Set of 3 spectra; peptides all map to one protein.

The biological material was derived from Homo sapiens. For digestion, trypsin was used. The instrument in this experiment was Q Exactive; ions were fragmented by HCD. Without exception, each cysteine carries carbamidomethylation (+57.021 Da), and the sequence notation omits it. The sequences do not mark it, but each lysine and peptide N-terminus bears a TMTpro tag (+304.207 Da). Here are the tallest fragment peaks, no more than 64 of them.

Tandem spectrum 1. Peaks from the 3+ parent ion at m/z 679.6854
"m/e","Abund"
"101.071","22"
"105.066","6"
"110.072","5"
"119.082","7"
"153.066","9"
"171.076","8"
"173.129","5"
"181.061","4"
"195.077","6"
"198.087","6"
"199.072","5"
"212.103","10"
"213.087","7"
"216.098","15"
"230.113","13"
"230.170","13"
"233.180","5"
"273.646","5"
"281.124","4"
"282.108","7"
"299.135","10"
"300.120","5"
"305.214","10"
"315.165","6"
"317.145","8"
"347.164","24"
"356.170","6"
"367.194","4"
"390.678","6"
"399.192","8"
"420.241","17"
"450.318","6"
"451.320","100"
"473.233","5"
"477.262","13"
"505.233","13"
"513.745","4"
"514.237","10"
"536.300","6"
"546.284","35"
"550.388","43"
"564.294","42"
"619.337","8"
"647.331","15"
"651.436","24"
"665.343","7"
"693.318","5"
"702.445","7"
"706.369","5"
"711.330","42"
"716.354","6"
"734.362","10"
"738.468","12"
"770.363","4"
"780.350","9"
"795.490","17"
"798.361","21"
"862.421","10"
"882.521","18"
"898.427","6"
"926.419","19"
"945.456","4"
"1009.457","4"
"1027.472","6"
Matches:
* DGSM[Oxidation]SQTQSGSTVK [99%]
Fragment matches: y1+ 451.320, y2+ 550.388, y3+ 651.436, y4+ 738.468, y5+ 795.490, y6+ 882.521, b1+ 420.241, b2+ 477.262, b3+ 564.294, b4+ 711.330, b5+ 798.361, b6+ 926.419, b7+ 1027.472, b3-H2O+ 546.284, b4-CH4SO+ 647.331, b4-H2O+ 693.318, b5-CH4SO+ 734.362, b5-H2O+ 780.350, b6-CH4SO+ 862.421, b7-H2O+ 1009.457, a3+ 536.300, a5+ 770.363, a6+ 898.427, internal SQ-H2O 198.087, internal QT-H2O 212.103, internal SQ 216.098, internal QT 230.113, internal SQT-H2O 299.135, internal SQT 317.145, imm Q 101.071, tag ion 305.214

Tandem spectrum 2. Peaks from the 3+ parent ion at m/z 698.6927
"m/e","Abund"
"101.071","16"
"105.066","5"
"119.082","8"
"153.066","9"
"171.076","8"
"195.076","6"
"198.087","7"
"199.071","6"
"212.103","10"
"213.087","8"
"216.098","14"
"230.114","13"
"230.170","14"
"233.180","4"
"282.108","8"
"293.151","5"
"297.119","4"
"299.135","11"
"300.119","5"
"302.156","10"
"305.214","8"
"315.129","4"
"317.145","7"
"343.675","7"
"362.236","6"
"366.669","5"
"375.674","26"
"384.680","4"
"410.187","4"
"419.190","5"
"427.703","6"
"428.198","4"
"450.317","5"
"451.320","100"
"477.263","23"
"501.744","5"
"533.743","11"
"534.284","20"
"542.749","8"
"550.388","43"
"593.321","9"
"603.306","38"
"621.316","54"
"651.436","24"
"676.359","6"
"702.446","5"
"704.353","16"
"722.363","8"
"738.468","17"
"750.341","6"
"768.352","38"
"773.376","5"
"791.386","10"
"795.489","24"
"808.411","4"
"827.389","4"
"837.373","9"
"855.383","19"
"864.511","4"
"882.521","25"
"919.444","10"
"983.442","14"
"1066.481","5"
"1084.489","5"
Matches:
* GDGSM[Oxidation]SQTQSGSTVK [99%]
Fragment matches: y1+ 451.320, y2+ 550.388, y3+ 651.436, y4+ 738.468, y5+ 795.489, y6+ 882.521, b1+ 362.236, b2+ 477.263, b3+ 534.284, b4+ 621.316, b5+ 768.352, b6+ 855.383, b7+ 983.442, b8+ 1084.489, y6-H2O+ 864.511, b4-H2O+ 603.306, b5-CH4SO+ 704.353, b5-H2O+ 750.341, b6-CH4SO+ 791.386, b6-H2O+ 837.373, b7-CH4SO+ 919.444, b8-H2O+ 1066.481, a4+ 593.321, a6+ 827.389, internal SQ-H2O 198.087, internal QT-H2O 212.103, internal SQ 216.098, internal QT 230.114, internal SQT-H2O 299.135, internal SQT 317.145, imm Q 101.071, tag ion 305.214

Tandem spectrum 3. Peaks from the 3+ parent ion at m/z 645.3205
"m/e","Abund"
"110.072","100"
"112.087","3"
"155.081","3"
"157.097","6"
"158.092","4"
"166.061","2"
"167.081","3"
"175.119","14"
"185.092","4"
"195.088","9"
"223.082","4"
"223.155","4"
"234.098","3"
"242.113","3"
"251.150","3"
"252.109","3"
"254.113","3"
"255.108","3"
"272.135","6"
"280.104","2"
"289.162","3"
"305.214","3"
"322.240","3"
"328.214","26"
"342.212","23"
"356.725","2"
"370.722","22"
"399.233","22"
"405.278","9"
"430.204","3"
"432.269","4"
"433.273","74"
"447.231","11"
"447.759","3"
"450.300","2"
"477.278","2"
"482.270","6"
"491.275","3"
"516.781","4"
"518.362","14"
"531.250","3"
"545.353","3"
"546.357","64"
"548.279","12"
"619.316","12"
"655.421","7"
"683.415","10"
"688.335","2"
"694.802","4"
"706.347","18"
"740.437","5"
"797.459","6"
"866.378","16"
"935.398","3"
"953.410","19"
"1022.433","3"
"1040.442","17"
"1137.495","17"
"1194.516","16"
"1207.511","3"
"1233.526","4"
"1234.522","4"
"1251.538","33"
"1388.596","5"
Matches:
* QLHGGPSSCSATGTNR [99%]
Fragment matches: y1+ 175.119, y2+ 289.162, y4+ 447.231, y5+ 548.279, y6+ 619.316, y7+ 706.347, y8+ 866.378, y9+ 953.410, y10+ 1040.442, y11+ 1137.495, y12+ 1194.516, y13+ 1251.538, y14+ 1388.596, y14++ 694.802, b1+ 433.273, b2+ 546.357, b3+ 683.415, b3++ 342.212, b4+ 740.437, b4++ 370.722, b5+ 797.459, b5++ 399.233, b6++ 447.759, b7++ 491.275, y1-NH3+ 158.092, y2-NH3+ 272.135, y4-NH3+ 430.204, y5-NH3+ 531.250, y7-H2O+ 688.335, y9-H2O+ 935.398, y10-H2O+ 1022.433, y13-H2O+ 1233.526, y13-NH3+ 1234.522, b7-H2O++ 482.270, a1+ 405.278, a2+ 518.362, a3+ 655.421, internal GP 155.081, internal PS-CO 157.097, internal PS-H2O 167.081, internal PS 185.092, internal HG 195.088, internal LH-CO 223.155, internal GPS 242.113, internal LH 251.150, internal HGG 252.109, imm H 110.072, imm R-NH3 112.087, tag ion 305.214

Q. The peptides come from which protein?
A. Protease 1 (P15636, Achromobacter lyticus).

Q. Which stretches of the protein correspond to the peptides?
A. GDGSMSQTQSGSTVK (297-311), DGSMSQTQSGSTVK (298-311), QLHGGPSSCSATGTNR (413-428).

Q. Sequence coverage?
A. 5%, that is 31 of 653 residues.